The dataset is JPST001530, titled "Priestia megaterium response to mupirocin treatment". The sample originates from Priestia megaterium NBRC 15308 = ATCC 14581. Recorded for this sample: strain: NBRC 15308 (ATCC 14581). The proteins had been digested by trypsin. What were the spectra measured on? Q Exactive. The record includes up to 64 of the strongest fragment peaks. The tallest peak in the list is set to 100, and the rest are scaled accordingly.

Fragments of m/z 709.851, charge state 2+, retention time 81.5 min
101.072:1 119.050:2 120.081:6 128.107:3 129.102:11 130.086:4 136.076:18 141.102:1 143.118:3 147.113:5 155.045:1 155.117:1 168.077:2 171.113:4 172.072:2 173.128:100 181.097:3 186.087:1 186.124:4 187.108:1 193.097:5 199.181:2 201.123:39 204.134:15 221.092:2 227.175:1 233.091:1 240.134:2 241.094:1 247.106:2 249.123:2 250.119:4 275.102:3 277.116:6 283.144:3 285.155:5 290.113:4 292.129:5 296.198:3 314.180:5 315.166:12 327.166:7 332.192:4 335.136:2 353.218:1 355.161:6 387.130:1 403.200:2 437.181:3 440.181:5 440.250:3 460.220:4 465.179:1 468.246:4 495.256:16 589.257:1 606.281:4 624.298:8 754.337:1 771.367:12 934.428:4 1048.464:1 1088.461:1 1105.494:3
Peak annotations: 147.113 = y1+ +K | 204.134 = y2+ +G | 332.192 = y3+ +Q | 495.256 = y4+ +Y | 624.298 = y5+ +E | 771.367 = y6+ +F | 934.428 = y7+ +Y | 1048.464 = y8+ +N | 1105.494 = y9+ +G | 201.123 = b2+ +SL | 129.102 = y1-H2O+ | 130.086 = y1-NH3+ | 186.124 = y2-H2O+ | 187.108 = y2-NH3+ | 314.180 = y3-H2O+ | 315.166 = y3-NH3+ | 754.337 = y6-NH3+ | 1088.461 = y9-NH3+ | 296.198 = b3-H2O+ | 353.218 = b4-H2O+ | 468.246 = b5-NH3+ | 173.128 = a2+ | 143.118 = internal LG-CO | 171.113 = internal LG | 172.072 = internal GN | 186.087 = internal QG | 199.181 = internal LL-CO | 227.175 = internal LL | 249.123 = internal FE-CO | 277.116 = internal FE | 285.155 = internal LGN | 292.129 = internal YQ | 335.136 = internal GNY | 440.181 = internal YFE | 101.072 = imm. Q | 120.081 = imm. F | 136.076 = imm. Y
Peptide matches:
1. SLLGNYFEYQGK [confident]
PTMs: none
Molecular formula: C66H95N15O20
Calculated monoisotopic mass: 1417.6878 Da
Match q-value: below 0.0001
Protein: Peptidase U32 family protein (BG04_1597, A0A0B6AC94)
Organism: Priestia megaterium
Observed mass: 1417.687 Da
Residues the ladder does not order: S1-L2